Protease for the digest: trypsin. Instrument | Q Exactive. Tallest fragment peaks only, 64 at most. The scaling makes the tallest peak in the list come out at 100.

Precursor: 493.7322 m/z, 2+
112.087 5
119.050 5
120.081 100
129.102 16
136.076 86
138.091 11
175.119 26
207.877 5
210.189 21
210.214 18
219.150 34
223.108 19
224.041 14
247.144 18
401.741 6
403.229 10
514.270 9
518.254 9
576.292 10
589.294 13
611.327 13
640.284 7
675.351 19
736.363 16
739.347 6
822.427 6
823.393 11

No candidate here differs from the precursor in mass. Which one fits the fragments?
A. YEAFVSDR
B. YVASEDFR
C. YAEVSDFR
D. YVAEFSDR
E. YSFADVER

Candidate E, YSFADVER.

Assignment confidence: 0.99
Marked peaks: {"imm R-NH3": 112.087, "imm F": 120.081, "imm Y": 136.076, "y1": 175.119, "a2": 223.108, "y3": 403.229, "y4": 518.254, "y5": 589.294, "y6": 736.363, "y7": 823.393}